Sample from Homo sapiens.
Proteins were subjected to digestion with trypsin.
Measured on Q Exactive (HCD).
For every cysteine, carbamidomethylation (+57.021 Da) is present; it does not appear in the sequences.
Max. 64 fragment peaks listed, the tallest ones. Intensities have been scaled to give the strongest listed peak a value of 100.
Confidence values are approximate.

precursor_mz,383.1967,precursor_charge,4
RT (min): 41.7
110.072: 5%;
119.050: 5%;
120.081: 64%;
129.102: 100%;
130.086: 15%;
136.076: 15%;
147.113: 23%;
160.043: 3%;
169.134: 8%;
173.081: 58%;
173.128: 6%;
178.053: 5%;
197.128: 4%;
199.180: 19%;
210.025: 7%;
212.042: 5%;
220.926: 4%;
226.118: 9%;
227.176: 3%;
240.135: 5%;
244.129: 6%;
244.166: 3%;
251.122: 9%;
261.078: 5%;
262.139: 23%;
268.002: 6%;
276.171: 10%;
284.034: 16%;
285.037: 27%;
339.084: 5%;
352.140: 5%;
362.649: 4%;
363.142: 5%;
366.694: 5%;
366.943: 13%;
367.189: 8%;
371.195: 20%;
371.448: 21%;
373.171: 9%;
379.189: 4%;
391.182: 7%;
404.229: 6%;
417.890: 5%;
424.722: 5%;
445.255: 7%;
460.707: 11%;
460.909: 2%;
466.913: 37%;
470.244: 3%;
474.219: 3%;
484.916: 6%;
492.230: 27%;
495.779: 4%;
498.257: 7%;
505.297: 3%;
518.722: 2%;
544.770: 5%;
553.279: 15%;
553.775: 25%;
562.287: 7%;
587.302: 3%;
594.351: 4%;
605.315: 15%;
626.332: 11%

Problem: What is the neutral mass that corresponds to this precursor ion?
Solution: 1528.758 Da [(m/z − 1.00728) × 4].

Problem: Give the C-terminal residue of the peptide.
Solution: Lysine [K].

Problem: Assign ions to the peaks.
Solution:
| m/z | ion |
|---|---|
| 129.102 | y1-H2O |
| 120.081 | Imm-F |
| 466.913 | y11³⁺ |
| 492.230 | y4 |
| 553.775 | y9-NH3²⁺ |
| 147.113 | y1 |
| 262.139 | y2 |
| 553.279 | y9-H2O²⁺ |
| 605.315 | y5 |
| 130.086 | y1-NH3 |
| 626.332 | y10²⁺ |
| 251.122 | a2 |
| 373.171 | y3-H2O |
| 562.287 | y9²⁺ |
| 391.182 | y3 |
| 498.257 | y8²⁺ |
| 404.229 | internal-FKQ |
| 244.129 | y2-H2O |
| 424.722 | y7²⁺ |
| 417.890 | y10³⁺ |
| 587.302 | y5-H2O |
| 474.219 | y4-H2O |

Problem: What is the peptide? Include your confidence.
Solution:
* MFKQFN[+0.9840]KLTEDK, very strong, 98%

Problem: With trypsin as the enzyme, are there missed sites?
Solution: The peptide has 2, after K3 and K7.

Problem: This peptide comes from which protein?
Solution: Transcription intermediary factor 1-beta (TRIM28, Q13263), residues 768 to 779.

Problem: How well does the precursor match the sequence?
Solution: -1.2 ppm, based on a calculated m/z of 383.1972.

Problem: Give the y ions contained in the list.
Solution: y1, y2, y3, y4, y5, y7, y8, y9, y10 and y11.